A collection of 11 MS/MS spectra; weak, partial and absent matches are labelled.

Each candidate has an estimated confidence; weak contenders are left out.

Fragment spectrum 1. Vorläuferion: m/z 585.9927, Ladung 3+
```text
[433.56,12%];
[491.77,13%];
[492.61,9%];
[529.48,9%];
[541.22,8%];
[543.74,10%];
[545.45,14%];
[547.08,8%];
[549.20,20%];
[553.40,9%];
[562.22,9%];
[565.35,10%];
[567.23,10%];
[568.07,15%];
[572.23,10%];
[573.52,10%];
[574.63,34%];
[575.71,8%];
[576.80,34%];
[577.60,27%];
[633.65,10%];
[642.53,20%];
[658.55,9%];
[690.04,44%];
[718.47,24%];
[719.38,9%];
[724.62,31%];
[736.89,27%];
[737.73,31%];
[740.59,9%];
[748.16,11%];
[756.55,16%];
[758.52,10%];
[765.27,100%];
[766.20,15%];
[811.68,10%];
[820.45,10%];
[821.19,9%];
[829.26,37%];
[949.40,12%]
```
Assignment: VQTKPGFAN(+0.98)GLLDGLPK 0.35
Precursor neutral mass: 1754.956 Da
Ions assigned:
y15^2	765.27
y16^2 or b8	829.26
y6	642.53
y11^2	573.52
b7	758.52
y5	529.48

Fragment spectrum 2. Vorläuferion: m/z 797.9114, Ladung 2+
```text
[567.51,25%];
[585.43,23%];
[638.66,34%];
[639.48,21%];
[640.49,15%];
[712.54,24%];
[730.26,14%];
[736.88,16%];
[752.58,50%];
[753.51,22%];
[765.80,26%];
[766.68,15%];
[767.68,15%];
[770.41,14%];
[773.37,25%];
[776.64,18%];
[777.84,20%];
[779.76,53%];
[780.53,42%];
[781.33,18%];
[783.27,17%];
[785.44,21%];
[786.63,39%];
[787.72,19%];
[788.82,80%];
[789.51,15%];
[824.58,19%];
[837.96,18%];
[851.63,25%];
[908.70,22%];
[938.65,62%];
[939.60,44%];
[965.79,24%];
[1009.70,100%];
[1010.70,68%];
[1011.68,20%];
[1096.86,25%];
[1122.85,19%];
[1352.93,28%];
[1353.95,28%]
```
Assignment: IQETIASVDEGYIR at M+1 0.90
Mods: none | Calculated monoisotopic mass: 1592.8046 Da | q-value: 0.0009 | Precursor neutral mass: 1593.808 Da (M+1 peak)
Ions assigned:
y9	1009.70
p-H2O^2	788.82
y9 iso1	1010.70
y8	938.65
y6	752.58
y8 iso1	939.60
y12	1352.93
y12 iso1	1353.95
y7	851.63
b5-H2O	567.51
b5	585.43
y6 iso1	753.51
y10	1122.85
b8-H2O	824.58

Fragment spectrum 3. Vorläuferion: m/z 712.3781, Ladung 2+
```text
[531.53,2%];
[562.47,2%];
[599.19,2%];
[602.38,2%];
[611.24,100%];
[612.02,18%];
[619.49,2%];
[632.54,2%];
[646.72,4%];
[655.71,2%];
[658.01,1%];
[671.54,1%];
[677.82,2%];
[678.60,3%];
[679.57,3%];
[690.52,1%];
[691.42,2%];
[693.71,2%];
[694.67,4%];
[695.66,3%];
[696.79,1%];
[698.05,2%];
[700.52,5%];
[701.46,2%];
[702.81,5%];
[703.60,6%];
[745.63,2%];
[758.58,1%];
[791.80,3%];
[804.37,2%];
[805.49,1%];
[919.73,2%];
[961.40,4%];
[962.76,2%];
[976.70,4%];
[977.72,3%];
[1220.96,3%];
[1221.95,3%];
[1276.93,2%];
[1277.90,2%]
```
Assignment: MAPFGQLFDGIVK at M+1 0.99
Mods: none | Calculated monoisotopic mass: 1421.7377 Da | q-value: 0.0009 | Precursor neutral mass: 1422.742 Da (M+1 peak)
Ions assigned:
y11^2	611.24
y12^2	646.72
y9	976.70
y11	1220.96
y6	678.60
y11 iso1	1221.95
y7	791.80
y9 iso1	977.72
y10^2	562.47

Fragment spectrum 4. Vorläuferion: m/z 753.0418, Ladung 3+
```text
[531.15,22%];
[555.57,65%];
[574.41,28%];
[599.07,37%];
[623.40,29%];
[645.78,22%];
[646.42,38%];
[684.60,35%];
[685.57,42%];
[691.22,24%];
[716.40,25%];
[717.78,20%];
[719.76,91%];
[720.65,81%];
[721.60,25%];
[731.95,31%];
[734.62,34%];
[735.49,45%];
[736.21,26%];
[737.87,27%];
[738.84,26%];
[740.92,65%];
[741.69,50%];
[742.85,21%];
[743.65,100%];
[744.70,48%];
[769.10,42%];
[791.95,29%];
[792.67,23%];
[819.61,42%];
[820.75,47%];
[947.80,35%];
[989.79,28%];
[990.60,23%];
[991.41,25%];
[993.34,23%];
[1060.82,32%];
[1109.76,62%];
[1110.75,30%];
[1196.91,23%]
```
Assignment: no reliable match
Precursor neutral mass: 2256.104 Da

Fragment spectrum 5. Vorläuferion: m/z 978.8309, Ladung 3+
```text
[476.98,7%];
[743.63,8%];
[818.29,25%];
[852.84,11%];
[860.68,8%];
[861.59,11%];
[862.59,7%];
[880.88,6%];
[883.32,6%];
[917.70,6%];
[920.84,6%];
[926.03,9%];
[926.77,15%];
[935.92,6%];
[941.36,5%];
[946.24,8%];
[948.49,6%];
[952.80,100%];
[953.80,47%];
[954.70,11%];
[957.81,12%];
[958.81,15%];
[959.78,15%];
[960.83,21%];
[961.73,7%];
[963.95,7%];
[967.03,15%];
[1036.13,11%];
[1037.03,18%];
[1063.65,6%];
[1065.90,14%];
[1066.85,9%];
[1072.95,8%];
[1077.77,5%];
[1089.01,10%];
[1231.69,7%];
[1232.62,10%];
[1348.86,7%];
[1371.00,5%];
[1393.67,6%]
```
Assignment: NGDAESAM(+15.99)LASWVSQASFLPPGLTVAVAK at M+1 0.55
Precursor neutral mass: 2933.471 Da (M+1 peak)
Ions assigned:
y10	952.80
y10 iso1	953.80
b16^2	818.29
y11	1065.90
b17-H2O^2 or b17-NH3^2	852.84
b17^2	861.59
b12-NH3	1232.62
b18-H2O^2	926.03
y11 iso1	1066.85
y10^2	476.98
a10	948.49
y18^2	935.92
y14	1371.00

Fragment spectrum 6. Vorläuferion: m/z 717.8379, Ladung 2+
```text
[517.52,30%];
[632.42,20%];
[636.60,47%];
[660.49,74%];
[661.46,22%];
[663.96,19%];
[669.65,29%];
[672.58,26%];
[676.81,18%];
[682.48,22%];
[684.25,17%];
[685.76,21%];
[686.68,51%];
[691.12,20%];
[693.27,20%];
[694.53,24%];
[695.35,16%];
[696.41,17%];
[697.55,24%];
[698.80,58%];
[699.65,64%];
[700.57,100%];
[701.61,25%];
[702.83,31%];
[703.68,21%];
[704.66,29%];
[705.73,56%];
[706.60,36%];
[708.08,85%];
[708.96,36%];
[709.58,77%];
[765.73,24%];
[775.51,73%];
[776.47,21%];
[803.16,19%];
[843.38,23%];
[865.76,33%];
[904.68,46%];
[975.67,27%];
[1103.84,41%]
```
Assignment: LW(+31.99)QAEDPGAM(+15.99)LR 0.90
Mods: dioxidation on W2 and oxidation on M10 | Calculated monoisotopic mass: 1433.6609 Da | Precursor mass error: +0.2 ppm | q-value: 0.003 | Precursor neutral mass: 1433.661 Da
Ions assigned:
y6 or b5	660.49
y7	775.51
y8	904.68
y10	1103.84
y9	975.67
y7 iso1	776.47
a5	632.42

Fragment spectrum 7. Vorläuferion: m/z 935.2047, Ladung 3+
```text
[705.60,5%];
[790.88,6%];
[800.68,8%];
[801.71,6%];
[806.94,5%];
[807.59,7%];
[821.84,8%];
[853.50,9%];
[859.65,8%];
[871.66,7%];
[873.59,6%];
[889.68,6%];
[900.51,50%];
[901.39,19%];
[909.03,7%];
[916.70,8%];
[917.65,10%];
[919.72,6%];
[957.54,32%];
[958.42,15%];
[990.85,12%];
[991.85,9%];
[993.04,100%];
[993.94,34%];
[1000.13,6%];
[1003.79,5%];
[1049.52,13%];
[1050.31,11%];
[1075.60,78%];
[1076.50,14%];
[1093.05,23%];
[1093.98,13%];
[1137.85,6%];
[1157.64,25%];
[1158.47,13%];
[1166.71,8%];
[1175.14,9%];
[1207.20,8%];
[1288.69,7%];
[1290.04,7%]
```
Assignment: ILYVESIAN(+0.98)PVLTVADIPALAAIAHAR at M+1 0.85
Mods: deamidation on N9 | Calculated monoisotopic mass: 2801.5691 Da | Precursor neutral mass: 2802.592 Da (M+1 peak)
Ions assigned:
y20^2	993.04
y18^2	900.51
y19^2	957.54
y23^2	1157.64
y22^2	1093.05
y21^2	1049.52
b19^2 or y10	990.85
b23^2	1175.14
y24^2	1207.20
y25^3	859.65
y25^2	1288.69
b8	889.68

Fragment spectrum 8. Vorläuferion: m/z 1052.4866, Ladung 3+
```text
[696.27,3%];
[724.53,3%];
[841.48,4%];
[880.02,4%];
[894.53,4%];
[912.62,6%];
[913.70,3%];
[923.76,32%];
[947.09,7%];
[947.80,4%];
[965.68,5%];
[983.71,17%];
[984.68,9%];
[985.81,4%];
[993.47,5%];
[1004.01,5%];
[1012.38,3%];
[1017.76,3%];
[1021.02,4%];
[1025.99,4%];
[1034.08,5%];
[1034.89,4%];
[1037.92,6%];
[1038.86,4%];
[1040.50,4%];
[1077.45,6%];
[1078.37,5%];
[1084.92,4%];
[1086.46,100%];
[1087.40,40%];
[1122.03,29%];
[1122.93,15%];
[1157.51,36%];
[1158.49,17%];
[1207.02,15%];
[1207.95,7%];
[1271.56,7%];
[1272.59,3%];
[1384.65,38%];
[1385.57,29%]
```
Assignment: EGEAPEEVAAPGPVDDSLPSFKEESYFEK at M+2 0.90
Mods: none | Calculated monoisotopic mass: 3152.4350 Da | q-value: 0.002 | Precursor neutral mass: 3154.438 Da (M+2 peak)
Ions assigned:
y19^2	1086.46
y21^2	1157.51
y20^2	1122.03
b10	983.71
y22^2	1207.02
b10 iso1	984.68
y23^2	1271.56
y18^2	1037.92
b9	912.62
b8	841.48
b9-H2O	894.53

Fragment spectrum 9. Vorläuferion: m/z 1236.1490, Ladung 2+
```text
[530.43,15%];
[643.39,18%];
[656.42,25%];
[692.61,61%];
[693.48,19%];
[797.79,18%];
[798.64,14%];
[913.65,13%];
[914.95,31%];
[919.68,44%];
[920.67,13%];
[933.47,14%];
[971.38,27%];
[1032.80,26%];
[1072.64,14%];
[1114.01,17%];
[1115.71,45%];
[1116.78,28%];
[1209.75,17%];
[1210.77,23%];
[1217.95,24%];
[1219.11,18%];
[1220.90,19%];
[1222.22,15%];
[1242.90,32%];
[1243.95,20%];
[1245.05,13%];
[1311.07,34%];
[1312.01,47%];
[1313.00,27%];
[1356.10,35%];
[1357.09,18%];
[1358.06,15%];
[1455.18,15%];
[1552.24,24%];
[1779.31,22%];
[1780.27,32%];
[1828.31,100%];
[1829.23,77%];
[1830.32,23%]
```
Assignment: DEWVLPFEVIPIINIPEFGDK at M+1 0.90
Mods: none | Calculated monoisotopic mass: 2469.2832 Da | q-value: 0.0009 | Precursor neutral mass: 2470.283 Da (M+1 peak)
Ions assigned:
y16	1828.31
y16 iso1	1829.23
y6	692.61
b9	1115.71
y8	919.68
y12	1356.10
y11	1242.90
y16^2	914.95
b9 iso1	1116.78
y17^2	971.38
y9	1032.80
b13	1552.24
b10-H2O	1210.77
b15	1779.31
y11 iso1	1243.95
y6 iso1	693.48
y12 iso1	1357.09
b5	643.39
y19^2	1114.01
b4	530.43
y13	1455.18
y8 iso1	920.67

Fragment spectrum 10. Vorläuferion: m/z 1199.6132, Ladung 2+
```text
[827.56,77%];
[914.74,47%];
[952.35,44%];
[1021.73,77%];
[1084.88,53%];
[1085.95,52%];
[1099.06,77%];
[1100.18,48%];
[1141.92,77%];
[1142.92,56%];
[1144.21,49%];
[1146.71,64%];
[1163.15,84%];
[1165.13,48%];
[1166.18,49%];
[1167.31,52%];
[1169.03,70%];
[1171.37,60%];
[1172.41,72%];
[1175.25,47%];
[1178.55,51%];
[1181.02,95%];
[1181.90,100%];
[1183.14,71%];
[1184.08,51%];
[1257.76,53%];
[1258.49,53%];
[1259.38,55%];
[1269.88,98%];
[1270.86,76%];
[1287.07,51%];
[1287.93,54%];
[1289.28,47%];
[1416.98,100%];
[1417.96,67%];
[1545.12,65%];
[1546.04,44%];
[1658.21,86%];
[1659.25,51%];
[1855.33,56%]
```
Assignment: INATGSPVLQFAGGGLSPEMEPPK at M+1 0.65
Precursor neutral mass: 2397.212 Da (M+1 peak)
Ions assigned:
y14	1416.98
y13	1269.88
y16	1658.21
y11	1141.92
y7	827.56
y13 iso1	1270.86
y14 iso1	1417.96
y15	1545.12
y11 iso1	1142.92
y10	1084.88
y16 iso1	1659.25
y8	914.74
y15 iso1	1546.04

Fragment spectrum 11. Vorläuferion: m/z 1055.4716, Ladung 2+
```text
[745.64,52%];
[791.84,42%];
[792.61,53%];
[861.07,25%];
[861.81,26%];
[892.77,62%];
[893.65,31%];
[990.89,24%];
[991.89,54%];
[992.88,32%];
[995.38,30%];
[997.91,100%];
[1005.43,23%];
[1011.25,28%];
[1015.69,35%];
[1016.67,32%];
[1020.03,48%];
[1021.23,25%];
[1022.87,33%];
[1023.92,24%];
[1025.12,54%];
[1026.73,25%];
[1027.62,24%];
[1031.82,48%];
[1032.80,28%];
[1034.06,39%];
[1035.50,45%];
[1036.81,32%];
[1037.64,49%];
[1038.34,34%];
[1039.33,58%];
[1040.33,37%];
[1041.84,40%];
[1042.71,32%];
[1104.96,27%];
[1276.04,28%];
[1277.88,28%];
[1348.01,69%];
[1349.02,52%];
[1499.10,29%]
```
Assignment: DASDEEDGGEIVFGGVNKDR at M+1 0.90
Mods: none | Calculated monoisotopic mass: 2107.9294 Da | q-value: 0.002 | Precursor neutral mass: 2108.929 Da (M+1 peak)
Ions assigned:
y19^2	997.91
y13	1348.01
y8	892.77
y9	991.89
y7	745.64
y13 iso1	1349.02
y9 iso1	992.88
y8 iso1	893.65
y10	1104.96
y16^2	861.07
b10	1005.43

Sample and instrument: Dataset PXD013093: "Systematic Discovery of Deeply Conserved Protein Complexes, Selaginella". The material is from Selaginella moellendorffii. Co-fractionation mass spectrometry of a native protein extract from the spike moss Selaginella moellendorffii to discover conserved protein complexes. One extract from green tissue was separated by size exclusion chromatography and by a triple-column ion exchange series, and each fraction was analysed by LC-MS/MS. For digestion, trypsin was used. Acquisition was done on Orbitrap Fusion Lumos. Fragments were measured at unit resolution, so match them within 0.5 m/z.